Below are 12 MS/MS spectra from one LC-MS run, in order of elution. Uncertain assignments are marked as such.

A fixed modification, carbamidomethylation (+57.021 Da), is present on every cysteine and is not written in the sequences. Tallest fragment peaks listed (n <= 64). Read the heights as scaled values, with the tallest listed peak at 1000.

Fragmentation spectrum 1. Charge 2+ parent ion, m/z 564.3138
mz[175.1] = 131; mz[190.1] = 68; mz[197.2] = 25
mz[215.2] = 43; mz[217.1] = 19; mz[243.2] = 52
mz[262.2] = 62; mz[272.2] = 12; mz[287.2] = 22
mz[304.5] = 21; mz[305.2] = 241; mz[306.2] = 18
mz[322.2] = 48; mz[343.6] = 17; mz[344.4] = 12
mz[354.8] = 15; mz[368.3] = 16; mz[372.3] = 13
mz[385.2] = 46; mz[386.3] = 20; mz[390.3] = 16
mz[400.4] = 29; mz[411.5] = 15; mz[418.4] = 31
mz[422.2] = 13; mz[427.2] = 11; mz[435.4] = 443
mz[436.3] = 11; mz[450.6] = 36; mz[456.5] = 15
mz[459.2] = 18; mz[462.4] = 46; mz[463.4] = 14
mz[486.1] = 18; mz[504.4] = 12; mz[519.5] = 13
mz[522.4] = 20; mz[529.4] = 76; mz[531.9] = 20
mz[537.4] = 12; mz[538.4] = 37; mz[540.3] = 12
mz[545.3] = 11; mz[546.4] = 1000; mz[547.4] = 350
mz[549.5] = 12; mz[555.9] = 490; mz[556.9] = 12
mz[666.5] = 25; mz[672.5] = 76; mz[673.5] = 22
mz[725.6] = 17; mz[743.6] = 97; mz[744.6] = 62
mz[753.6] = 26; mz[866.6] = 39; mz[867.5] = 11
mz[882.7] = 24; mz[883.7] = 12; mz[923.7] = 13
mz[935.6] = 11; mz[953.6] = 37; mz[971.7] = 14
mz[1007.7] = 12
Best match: NNRAPISLSR [likely, 70%]
Peaks accounted for: y1 at 175.1, y7 at 743.6, y6 at 672.5, y2 at 262.2, b3 at 385.2, y4 at 462.4, b8 at 866.6, b9 at 953.6, b7 at 753.6, b6 at 666.5, y8-NH3 at 882.7, y6 iso1 at 673.5, y4 iso1 at 463.4, y8-NH3 iso1 at 883.7, b8 iso1 at 867.5

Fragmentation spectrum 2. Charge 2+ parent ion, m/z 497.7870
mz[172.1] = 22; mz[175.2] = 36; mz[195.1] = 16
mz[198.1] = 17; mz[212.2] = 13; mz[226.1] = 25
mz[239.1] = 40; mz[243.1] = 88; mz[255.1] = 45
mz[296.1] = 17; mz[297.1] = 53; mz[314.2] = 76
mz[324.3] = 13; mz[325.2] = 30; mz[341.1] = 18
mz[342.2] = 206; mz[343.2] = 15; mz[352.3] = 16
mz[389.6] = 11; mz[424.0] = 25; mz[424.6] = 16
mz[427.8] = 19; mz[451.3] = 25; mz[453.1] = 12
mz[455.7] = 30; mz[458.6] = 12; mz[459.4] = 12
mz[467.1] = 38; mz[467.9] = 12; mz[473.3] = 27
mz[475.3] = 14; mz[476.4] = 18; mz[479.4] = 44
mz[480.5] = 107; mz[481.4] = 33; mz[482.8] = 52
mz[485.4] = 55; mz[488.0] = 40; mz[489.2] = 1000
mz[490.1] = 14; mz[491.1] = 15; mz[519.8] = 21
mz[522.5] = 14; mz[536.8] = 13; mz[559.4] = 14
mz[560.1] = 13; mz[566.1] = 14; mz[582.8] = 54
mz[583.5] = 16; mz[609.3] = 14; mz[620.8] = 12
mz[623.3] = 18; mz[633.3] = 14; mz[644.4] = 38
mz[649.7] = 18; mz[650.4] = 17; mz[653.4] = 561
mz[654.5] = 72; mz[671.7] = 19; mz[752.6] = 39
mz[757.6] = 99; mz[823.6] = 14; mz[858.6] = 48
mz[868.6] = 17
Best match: GNAVPVNPVK [possible, 55%]
Peaks accounted for: precursor-H2O++ at 489.2, y6 at 653.4, b4 at 342.2, b3 at 243.1, a4 at 314.2, y6 iso1 at 654.5, y7 at 752.6, b3-NH3 at 226.1, b2 at 172.1

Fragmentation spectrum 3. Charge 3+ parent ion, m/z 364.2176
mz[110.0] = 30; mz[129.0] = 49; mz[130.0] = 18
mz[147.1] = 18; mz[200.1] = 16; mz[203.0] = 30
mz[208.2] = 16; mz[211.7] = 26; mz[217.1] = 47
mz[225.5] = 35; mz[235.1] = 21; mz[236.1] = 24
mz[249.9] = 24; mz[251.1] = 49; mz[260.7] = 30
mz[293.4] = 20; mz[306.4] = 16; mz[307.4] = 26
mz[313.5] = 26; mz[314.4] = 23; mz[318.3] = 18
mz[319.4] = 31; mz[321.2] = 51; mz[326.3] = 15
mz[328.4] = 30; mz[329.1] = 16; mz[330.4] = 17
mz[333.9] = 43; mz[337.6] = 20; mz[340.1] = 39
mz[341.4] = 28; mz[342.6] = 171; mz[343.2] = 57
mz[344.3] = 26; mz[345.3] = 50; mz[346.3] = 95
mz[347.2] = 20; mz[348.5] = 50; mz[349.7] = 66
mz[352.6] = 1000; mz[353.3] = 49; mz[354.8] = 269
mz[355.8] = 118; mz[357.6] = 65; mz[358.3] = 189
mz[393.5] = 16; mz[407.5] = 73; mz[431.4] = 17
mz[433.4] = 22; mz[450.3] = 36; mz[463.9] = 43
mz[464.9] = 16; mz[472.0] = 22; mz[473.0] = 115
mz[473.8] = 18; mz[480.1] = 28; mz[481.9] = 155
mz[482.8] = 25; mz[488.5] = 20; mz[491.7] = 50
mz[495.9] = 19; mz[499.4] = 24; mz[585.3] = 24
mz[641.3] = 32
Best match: none found

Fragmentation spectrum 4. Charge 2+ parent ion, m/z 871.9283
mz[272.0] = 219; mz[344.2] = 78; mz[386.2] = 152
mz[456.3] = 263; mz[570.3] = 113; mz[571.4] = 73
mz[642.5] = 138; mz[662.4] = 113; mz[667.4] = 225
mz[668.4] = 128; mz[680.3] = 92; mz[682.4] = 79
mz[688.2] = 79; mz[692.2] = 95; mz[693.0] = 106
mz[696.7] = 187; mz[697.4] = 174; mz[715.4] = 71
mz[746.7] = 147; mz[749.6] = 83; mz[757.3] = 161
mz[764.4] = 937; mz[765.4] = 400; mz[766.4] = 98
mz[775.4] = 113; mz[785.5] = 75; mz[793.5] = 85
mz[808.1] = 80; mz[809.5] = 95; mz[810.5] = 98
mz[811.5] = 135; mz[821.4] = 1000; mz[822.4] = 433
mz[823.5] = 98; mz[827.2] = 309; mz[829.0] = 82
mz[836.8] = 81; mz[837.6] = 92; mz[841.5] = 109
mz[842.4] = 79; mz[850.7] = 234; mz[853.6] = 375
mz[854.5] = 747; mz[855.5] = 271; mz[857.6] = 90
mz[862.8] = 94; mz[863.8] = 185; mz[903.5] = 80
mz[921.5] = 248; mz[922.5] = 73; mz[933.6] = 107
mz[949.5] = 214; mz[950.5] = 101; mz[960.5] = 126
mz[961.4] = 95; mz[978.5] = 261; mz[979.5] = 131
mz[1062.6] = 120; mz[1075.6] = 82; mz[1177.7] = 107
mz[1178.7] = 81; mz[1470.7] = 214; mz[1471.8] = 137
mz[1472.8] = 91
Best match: no peptide assigned

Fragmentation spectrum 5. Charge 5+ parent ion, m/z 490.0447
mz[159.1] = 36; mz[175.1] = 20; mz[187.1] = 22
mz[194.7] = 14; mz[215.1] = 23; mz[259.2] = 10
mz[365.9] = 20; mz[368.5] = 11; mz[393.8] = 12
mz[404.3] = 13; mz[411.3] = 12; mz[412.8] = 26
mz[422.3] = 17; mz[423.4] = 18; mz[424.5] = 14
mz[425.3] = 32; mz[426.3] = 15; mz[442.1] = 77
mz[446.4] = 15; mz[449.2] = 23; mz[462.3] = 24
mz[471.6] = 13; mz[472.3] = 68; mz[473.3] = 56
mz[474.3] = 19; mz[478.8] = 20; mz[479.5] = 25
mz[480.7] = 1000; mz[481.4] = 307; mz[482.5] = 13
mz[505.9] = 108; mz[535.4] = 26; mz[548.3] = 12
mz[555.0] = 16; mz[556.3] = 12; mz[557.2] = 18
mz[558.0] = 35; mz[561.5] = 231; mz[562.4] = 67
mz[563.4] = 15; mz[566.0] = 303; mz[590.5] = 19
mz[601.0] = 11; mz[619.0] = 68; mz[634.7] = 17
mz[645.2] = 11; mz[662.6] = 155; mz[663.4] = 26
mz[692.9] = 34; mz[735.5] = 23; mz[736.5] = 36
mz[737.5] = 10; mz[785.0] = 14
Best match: unidentified

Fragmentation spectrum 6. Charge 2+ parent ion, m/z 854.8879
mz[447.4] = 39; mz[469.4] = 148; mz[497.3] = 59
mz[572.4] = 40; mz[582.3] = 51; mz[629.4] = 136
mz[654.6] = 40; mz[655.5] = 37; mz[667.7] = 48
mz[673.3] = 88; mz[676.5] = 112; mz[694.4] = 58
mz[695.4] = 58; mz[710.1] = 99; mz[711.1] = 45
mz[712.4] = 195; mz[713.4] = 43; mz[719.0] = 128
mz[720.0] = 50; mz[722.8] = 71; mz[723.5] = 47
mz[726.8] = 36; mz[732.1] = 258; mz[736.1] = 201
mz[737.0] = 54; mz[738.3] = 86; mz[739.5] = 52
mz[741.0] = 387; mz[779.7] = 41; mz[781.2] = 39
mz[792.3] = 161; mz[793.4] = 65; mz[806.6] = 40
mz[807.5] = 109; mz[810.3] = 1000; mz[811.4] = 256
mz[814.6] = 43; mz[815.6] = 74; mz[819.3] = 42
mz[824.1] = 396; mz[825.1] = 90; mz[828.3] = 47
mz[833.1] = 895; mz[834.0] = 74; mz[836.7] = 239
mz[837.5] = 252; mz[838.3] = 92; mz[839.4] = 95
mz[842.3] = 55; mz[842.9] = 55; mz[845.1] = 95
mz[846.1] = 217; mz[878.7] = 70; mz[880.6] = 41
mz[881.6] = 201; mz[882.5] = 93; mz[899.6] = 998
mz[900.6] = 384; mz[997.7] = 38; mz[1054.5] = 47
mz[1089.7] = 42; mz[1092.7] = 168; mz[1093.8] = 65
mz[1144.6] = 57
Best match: unassigned

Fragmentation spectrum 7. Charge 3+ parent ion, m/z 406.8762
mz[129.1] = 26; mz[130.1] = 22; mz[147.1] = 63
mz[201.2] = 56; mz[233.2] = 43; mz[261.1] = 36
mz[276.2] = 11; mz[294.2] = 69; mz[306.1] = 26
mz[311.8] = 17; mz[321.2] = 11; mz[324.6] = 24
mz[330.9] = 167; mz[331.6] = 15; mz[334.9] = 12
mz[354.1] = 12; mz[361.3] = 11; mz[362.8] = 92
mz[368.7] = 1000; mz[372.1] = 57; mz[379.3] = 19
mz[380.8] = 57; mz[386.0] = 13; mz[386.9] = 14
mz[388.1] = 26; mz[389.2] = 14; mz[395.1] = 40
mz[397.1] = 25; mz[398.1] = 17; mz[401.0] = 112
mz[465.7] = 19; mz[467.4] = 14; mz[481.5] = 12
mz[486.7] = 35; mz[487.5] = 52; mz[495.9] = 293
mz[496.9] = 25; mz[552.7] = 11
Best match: EMERGEVLQK [unlikely, 20%]; RDEGSSKAVNR [unlikely, 20%]
Different peptides fit this precursor.
Peaks accounted for, taking the likeliest candidate: precursor-H2O+++ at 401.0, y1 at 147.1, b3-H2O at 372.1, y4 at 487.5, a2 at 233.2, b2 at 261.1, y3 at 388.1

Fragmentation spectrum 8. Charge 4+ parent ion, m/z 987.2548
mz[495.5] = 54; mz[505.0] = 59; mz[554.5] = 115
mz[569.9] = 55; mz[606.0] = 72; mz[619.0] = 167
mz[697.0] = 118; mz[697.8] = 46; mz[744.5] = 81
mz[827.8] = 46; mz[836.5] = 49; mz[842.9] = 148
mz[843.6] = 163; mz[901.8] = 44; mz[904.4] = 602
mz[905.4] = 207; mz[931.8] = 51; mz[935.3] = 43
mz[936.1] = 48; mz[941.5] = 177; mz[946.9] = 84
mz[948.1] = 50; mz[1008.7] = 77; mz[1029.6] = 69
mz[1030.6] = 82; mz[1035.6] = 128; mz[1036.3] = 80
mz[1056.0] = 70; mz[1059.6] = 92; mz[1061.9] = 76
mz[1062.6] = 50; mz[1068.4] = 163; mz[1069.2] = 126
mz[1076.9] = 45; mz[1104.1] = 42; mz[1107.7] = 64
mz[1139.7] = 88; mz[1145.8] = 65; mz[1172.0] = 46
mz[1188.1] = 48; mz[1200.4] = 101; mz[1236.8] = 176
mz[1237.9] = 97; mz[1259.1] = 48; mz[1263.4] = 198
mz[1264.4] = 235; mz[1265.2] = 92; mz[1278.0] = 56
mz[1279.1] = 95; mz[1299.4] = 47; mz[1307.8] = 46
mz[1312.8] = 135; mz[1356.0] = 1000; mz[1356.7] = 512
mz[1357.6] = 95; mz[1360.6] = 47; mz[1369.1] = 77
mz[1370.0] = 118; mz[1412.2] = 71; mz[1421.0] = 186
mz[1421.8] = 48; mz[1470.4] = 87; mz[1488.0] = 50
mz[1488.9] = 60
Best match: unknown

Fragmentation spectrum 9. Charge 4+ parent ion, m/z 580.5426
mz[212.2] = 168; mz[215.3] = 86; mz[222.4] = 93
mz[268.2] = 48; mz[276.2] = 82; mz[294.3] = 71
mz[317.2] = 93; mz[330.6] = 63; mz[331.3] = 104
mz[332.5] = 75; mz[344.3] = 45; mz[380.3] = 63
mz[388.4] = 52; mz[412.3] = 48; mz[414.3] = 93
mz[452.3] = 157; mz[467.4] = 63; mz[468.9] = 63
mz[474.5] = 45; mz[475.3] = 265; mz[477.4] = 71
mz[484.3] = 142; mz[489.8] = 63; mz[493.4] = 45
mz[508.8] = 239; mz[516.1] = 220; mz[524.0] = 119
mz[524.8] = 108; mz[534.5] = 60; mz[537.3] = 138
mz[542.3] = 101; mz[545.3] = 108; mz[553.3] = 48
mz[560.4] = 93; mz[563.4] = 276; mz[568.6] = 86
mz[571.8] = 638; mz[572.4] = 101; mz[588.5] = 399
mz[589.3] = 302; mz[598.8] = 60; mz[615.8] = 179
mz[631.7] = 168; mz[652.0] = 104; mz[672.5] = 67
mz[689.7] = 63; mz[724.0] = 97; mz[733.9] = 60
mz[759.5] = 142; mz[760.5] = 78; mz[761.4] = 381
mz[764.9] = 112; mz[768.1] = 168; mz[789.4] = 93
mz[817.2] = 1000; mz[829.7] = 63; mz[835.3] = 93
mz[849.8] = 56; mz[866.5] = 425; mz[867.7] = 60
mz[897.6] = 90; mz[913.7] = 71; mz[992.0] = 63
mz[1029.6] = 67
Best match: unidentified

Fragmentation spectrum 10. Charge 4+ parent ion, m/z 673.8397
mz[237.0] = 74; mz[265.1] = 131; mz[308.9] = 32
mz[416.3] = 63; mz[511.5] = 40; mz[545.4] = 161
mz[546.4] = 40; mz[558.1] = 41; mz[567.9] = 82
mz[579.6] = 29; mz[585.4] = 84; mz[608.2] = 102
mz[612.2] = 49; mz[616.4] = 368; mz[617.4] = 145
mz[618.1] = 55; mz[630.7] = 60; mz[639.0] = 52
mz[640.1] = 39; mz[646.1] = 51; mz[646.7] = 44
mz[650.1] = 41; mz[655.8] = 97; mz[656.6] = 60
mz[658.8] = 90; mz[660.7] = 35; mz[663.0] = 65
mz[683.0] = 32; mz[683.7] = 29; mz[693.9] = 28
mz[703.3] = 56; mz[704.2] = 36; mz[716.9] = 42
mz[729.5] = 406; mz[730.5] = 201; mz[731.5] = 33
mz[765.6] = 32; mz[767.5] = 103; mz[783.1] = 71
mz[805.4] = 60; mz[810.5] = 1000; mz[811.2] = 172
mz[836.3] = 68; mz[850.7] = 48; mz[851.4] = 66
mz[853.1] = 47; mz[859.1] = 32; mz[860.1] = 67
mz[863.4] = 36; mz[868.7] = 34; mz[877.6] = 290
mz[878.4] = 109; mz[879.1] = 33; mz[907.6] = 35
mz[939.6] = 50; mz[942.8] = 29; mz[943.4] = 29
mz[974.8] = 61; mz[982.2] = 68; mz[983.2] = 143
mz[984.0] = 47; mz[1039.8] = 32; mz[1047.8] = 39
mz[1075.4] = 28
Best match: unknown

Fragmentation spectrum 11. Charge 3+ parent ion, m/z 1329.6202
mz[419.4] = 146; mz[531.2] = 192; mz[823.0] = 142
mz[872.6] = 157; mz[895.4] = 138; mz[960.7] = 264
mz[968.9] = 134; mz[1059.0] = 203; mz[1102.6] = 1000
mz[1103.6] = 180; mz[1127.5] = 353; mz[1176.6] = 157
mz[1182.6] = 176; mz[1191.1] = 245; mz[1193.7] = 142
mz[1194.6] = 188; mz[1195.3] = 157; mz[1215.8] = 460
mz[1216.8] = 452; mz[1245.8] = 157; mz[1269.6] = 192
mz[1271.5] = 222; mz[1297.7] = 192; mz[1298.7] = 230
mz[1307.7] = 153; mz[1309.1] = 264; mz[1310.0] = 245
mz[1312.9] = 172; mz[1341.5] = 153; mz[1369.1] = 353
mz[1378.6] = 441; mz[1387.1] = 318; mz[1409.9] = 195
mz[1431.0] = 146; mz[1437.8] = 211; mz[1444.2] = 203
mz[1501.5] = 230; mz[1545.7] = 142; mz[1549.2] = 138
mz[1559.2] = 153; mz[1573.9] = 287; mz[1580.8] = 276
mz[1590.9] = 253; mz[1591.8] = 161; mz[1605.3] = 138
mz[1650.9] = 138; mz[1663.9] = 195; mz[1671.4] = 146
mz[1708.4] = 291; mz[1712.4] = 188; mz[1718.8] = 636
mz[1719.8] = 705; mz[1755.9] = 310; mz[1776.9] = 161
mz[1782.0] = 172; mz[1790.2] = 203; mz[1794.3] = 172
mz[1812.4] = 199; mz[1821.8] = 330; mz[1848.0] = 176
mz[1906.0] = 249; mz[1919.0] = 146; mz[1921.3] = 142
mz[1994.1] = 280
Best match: YFVSGGFAHINNEGSCDVNTVECTLLDDLDLAIAEK [probable, 90%]
Error: +0.9 ppm
Peaks accounted for: y10 at 1102.6, y15 iso1 at 1719.8, y15 at 1718.8, y11 at 1215.8, y31-H2O++ at 1708.4, b15 at 1580.8, y5 at 531.2, y10 iso1 at 1103.6, y8 at 872.6, b11-NH3 at 1176.6, y21-H2O++ at 1195.3, b12 at 1307.7, y17 at 1919.0, b11 at 1193.7, b35++ at 1921.3

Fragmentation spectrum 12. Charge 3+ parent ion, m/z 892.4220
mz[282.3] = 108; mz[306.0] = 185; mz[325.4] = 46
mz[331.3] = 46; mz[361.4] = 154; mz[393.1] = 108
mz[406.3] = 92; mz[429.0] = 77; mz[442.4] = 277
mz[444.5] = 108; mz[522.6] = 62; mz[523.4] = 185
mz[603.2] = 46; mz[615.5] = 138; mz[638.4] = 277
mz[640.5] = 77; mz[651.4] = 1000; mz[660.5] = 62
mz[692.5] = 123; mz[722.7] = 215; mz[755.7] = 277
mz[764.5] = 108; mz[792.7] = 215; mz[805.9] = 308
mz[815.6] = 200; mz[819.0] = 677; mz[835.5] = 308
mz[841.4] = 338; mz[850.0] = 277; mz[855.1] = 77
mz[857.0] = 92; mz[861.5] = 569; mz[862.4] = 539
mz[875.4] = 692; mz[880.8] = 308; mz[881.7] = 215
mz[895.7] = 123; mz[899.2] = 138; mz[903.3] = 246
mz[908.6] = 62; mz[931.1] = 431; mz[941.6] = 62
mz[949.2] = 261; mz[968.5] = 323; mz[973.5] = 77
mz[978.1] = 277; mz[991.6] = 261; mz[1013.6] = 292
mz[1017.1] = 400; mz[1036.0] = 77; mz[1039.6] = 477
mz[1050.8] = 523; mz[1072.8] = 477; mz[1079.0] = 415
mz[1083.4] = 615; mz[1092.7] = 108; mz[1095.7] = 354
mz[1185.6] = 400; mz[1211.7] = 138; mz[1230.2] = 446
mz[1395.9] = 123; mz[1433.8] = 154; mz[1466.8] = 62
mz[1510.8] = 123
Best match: none found

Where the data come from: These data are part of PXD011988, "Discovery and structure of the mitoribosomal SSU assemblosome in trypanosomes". The sample material stems from Trypanosoma brucei brucei TREU927. Affinity-purified small subunit assembly intermediate of the Trypanosoma brucei mitochondrial ribosome was analysed by LC-MS/MS to inventory mitoribosomal proteins and maturation factors. The inventory supported a cryo-EM structure. No comparison groups are designed. Reduction (TCEP), alkylation (iodoacetamide), Lys-C and trypsin digestion, Sep-Pak tC18 cleanup; LC-MS/MS on LTQ Orbitrap Elite, 120,000 resolution MS1, ion trap fragmentation. Proteins were proteolysed with trypsin. The instrument was LTQ Orbitrap Elite. MS2 resolution: low (0.5 m/z tolerance).